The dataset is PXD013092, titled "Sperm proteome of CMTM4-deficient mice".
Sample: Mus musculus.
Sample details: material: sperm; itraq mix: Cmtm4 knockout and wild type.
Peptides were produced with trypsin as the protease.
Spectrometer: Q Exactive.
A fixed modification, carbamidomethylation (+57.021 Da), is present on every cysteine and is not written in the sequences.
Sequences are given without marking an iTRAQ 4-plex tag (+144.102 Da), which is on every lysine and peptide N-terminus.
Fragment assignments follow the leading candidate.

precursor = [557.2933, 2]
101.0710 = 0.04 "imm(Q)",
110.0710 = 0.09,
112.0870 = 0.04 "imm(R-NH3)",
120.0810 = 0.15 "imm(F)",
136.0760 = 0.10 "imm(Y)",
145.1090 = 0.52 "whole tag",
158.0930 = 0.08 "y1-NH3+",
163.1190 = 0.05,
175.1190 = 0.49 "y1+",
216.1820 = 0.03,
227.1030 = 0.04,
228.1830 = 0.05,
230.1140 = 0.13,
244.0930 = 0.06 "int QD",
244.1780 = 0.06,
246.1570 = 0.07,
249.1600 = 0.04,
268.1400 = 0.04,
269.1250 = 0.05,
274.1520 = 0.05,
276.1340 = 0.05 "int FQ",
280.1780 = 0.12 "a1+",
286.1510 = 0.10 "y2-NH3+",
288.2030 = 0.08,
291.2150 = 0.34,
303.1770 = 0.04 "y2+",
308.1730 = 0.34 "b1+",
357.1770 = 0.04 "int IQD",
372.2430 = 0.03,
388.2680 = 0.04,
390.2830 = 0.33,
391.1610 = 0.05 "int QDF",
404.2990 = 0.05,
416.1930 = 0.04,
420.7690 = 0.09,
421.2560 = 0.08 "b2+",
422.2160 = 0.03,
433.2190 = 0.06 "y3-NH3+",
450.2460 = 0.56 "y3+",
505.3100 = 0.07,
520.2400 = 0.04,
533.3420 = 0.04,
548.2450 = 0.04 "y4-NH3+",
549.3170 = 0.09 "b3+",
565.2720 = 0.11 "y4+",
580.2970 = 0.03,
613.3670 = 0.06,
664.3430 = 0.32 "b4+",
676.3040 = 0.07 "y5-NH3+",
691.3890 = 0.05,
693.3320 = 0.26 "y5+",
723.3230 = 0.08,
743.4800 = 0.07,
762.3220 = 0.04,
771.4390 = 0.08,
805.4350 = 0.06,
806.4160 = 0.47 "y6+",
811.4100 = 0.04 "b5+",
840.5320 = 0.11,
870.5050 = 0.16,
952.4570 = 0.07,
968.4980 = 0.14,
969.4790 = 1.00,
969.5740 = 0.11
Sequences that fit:
1) YIQDFQR (50%)
2) YLQDFQR (50%)